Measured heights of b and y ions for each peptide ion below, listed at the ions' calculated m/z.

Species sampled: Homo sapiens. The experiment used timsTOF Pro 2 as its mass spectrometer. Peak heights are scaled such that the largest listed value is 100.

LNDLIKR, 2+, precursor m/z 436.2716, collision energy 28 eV
303.214,7 <y2>
343.161,37 <b3>
416.298,63 <y3>
529.382,89 <y4>
644.409,100 <y5>
758.452,91 <y6>

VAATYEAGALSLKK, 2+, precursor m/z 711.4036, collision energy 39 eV
275.208,13 <y2>
343.198,14 <b4>
475.324,49 <y4>
588.408,100 <y5>
706.341,51 <b7>
716.466,87 <y7>
787.504,77 <y8>
916.546,56 <y9>
947.483,35 <b10>
1079.609,13 <y10>
1251.694,73 <y12>

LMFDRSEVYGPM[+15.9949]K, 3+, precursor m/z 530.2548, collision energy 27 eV
391.201,27 <y3>
440.205,12 <b7++>
448.222,47 <y4>
541.769,24 <y9++>
571.271,37 <b9++>
599.782,51 <b10++>
611.286,34 <y5>
663.328,67 <b5>
672.816,100 <y11++>
738.336,55 <y12++>
879.403,31 <b7>
978.471,66 <b8>

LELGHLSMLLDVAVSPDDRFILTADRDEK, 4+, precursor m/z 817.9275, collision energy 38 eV
441.231,27 <b8++>
474.243,51 <y8++>
497.773,69 <b9++>
547.283,24 <y4>
554.315,68 <b10++>
611.829,12 <b11++>
696.881,31 <b13++>
834.395,11 <y7>
845.923,100 <y14++>
881.455,30 <b8>
889.439,20 <y15++>
938.974,72 <y16++>
974.492,52 <y17++>
994.539,10 <b9>
1031.536,40 <b19++>
1081.540,50 <y19++>
1138.082,40 <y20++>
1392.755,37 <b13>

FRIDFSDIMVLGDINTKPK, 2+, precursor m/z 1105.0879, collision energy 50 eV
372.261,44 <y3>
532.288,19 <b4>
679.356,89 <b5>
700.435,74 <y6>
766.388,100 <b6>
872.484,70 <y8>
881.415,82 <b7>
994.499,75 <b8>
1224.608,42 <b10>
1328.761,19 <y12>
1337.692,65 <b11>
1443.788,18 <y13>
1509.741,88 <b13>

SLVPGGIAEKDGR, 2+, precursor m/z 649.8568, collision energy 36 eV
604.305,100 <y5>
675.342,39 <y6>
788.426,39 <y7>
845.448,21 <y8>
902.469,66 <y9>
999.522,66 <y10>